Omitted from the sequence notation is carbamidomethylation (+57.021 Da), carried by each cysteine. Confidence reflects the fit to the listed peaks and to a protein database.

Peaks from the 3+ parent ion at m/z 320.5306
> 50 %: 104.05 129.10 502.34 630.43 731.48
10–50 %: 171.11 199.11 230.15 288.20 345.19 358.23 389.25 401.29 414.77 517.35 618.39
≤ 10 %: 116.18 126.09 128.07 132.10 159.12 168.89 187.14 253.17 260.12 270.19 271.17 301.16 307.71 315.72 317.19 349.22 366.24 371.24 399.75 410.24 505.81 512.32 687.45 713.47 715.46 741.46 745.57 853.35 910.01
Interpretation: MPTKTLRI
P(correct): 99%
PTMs: none | Theoretical neutral mass: 958.5634 Da | Mass error: +6.9 ppm | Matched intensity: 64% | Protein: Small ribosomal subunit protein uS10 (RPS20, P60866) | Protein's organism: Homo sapiens | Precursor neutral mass: 958.570 Da
Ion assignments:
104.05 immonium M
502.34 y(4)+
731.48 y(6)+
630.43 y(5)+
171.11 internal-PT-CO
414.77 y(7)++
401.29 y(3)+
230.15 internal-TK
199.11 internal-PT
288.20 y(2)+
132.10 y(1)+
271.17 y(2)-NH3+
371.24 internal-TLR
713.47 y(6)-H2O+
366.24 y(6)++
315.72 y(5)++
270.19 y(2)-H2O+

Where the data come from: The biological material was derived from Homo sapiens. Sample conditions: strain: SUP-B15; material: cells; extract: HLA class I bound peptides (immunoprecipitation); method: Q Exactive. The fragmentation method was HCD.